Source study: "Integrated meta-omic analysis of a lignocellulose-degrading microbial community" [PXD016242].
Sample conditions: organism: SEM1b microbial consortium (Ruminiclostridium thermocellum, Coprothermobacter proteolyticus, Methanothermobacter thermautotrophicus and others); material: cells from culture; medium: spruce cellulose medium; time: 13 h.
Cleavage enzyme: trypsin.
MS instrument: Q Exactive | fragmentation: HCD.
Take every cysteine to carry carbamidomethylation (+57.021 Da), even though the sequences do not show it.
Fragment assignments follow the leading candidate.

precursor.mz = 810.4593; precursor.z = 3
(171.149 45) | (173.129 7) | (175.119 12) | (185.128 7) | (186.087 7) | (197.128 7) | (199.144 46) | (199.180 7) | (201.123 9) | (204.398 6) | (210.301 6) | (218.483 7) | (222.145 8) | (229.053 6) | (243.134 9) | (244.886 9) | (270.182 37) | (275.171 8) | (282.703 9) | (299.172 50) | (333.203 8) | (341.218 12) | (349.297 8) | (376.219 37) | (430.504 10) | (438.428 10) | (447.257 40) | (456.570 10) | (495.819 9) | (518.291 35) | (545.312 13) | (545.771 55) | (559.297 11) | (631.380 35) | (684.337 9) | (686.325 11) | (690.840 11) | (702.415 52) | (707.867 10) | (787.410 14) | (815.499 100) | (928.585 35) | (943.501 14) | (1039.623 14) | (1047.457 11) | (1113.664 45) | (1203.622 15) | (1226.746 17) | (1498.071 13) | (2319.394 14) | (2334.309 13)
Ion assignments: a2 (171.149) | int LA (185.128) | int GQ (186.087) | b2 (199.144) | b3 (270.182) | y2 (275.171) | int LGQ (299.172) | b4 (341.218) | y3 (376.219) | y4 (447.257) | y5 (518.291) | b6 (545.312) | y6 (631.380) | y7 (702.415) | b9 (787.410) | y8 (815.499) | y9 (928.585) | b11 (943.501) | y10-NH3 (1039.623) | y11 (1113.664) | b13 (1203.622) | y12 (1226.746)
Candidate sequences:
  VVAAGFGGQGVM[+15.9949]LLGQILALAATQK	near certain, 99%
Modifications: oxidation on M12
Molecular formula: C109H185N29O31S
Monoisotopic mass: 2428.3512 Da
Precursor mass error: +2.0 ppm
Intensity explained: 68%
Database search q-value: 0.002
Source protein: Ketoisovalerate oxidoreductase subunit VorA (VOR) (2-oxoisovalerate oxidoreductase alpha chain) (2-oxoisovalerateferredoxin reductase subunit alpha) (COPRO5265_0787, B5Y8N7)
Position in protein: 5-29
Taxon: Coprothermobacter proteolyticus
Observed mass: 2428.356 Da
Termini: one end was not made by the enzyme